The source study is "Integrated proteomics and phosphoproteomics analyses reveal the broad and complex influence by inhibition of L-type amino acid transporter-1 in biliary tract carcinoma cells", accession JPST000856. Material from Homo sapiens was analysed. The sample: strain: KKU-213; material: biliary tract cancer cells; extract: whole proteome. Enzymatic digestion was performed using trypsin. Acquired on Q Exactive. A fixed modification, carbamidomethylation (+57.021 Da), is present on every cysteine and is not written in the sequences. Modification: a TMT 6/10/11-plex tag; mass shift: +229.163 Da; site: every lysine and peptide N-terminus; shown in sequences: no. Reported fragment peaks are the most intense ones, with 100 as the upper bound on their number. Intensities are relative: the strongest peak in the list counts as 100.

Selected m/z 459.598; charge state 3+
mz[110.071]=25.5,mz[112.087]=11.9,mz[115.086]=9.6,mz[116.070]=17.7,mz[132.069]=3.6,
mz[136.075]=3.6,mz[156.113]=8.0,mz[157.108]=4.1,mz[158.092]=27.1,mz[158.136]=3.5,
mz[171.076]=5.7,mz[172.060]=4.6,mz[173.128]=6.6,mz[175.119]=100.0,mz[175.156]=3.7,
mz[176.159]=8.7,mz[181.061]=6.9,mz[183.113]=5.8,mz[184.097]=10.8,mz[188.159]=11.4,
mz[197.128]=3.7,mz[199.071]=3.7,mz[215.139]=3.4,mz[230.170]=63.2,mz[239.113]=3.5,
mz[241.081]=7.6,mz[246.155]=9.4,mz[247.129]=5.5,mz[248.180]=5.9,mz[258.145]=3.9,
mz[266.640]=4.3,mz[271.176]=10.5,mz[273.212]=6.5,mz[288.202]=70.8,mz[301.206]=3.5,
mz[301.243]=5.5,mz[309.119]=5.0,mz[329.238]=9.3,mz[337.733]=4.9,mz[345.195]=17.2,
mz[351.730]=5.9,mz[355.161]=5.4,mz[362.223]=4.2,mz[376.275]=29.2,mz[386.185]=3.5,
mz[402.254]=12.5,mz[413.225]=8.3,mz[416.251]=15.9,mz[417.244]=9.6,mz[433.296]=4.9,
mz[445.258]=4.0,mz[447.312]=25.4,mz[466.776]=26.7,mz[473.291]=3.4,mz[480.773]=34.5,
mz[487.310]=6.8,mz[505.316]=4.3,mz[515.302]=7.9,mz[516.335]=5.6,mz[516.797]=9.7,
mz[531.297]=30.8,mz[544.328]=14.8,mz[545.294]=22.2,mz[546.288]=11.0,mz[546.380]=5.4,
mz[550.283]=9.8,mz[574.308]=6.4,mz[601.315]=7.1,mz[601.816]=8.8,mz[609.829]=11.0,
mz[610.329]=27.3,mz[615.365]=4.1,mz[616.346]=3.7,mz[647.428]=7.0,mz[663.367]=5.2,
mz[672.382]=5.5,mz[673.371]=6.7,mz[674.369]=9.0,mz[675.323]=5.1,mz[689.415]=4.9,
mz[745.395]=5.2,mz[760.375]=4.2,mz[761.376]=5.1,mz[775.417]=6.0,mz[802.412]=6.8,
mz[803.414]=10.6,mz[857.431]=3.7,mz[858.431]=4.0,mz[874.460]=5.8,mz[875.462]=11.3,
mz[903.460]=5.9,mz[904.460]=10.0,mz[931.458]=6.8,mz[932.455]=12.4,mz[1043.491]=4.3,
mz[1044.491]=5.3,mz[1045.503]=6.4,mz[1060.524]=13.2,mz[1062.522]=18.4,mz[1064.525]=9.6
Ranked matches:
1. DKEEEIR	0.99
Modified residues: only the fixed ones
Formula: C53[13C]8H103N13[15N]2O20
Explained intensity: 38%
Bond coverage: 6 of 6
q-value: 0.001
Precursor neutral mass: 1375.772 Da
Peak identities:
immonium R-NH3: 112.087
y1-H2O: 157.108
y1-NH3: 158.092
y1: 175.119
intact tag: 230.170
y2-NH3: 271.176
y2: 288.202
b1: 345.195
b2²⁺: 351.730
b3²⁺: 416.251
y3: 417.244
b4²⁺: 480.773
y6²⁺: 516.797
b5²⁺: 545.294
y4: 546.288
int(KEE): 616.346
y5: 675.323
int(KEEE): 745.395